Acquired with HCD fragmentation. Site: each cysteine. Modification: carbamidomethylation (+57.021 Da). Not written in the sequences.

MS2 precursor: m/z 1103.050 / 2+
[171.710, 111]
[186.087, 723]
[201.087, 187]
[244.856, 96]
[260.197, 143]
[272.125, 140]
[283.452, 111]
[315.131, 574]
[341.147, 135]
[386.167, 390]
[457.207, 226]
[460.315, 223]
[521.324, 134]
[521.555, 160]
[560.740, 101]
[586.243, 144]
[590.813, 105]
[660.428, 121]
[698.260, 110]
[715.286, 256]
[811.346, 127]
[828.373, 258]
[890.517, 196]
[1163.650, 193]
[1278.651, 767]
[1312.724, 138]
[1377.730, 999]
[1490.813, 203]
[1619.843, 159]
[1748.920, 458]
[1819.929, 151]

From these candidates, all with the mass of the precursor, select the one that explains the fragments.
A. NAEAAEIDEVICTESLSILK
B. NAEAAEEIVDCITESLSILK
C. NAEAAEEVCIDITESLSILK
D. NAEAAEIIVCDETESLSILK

It is B, NAEAAEEIVDCITESLSILK. Matched b and y fragment ions: 13 for A, 18 for B, 14 for C and 12 for D.

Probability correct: 0.99
Annotated peaks: b2 at 186.09, AE internal at 201.09, y2 at 260.20, AEA internal at 272.13, b3 at 315.13, b4 at 386.17, b5 at 457.21, y4 at 460.32, b6 at 586.24, y6 at 660.43, b7-NH3 at 698.26, b7 at 715.29, b8-NH3 at 811.35, b8 at 828.37, y8 at 890.52, y10 at 1163.65, y11 at 1278.65, y12 at 1377.73, y13 at 1490.81, y14 at 1619.84, y15 at 1748.92, y16 at 1819.93